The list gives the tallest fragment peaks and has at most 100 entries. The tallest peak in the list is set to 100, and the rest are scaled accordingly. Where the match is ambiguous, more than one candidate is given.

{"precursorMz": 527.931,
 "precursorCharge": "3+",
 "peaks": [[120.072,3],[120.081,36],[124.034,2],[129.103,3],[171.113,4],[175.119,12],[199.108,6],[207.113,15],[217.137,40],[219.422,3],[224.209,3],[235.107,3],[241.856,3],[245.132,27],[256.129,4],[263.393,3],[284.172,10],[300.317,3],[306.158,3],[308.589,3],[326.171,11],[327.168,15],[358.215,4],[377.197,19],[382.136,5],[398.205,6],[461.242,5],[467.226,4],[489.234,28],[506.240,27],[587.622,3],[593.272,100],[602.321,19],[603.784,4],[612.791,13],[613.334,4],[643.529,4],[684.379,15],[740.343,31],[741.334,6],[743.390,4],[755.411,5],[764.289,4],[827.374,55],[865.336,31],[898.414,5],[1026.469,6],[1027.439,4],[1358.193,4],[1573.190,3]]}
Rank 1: MILPTGAASFSEAMR, 0.99
Theoretical neutral mass: 1580.7691 Da | Explained intensity: 73% | Backbone bonds with an ion: 12 of 14 | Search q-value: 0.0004 | Measured neutral mass: 1580.771 Da | Termini: one end was not made by the enzyme | Residues the ladder does not order: M1-I2, P4-T5
Annotated peaks:
- imm(F), 120.08
- PT-CO internal, 171.11
- y1+, 175.12
- PT internal, 199.11
- SF-CO internal, 207.11
- a2+, 217.14
- SF internal, 235.11
- b2+, 245.13
- PTG internal, 256.13
- y2+, 306.16
- PTGA internal, 327.17
- b3+, 358.22
- y3+, 377.20
- PTGAA internal, 398.21
- y4+, 506.24
- y5+, 593.27
- y12-H2O++, 603.78
- y12++, 612.79
- b6+, 613.33
- b7+, 684.38
- y6+, 740.34
- b8+, 755.41
- y7+, 827.37
- y8+, 898.41
- y10+, 1026.47

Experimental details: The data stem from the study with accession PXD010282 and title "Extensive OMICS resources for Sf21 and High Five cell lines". Species listed for the study: Spodoptera frugiperda and Trichoplusia ni. Conditions of this sample: strain: High Five; material: cells; extract: tryptic peptides, high pH reversed-phase prefractionated; method: MaxQuant Andromeda peak list, HCD FTMS. Proteolysis: trypsin. The software merged each recognised isotope cluster into one peak at charge 1.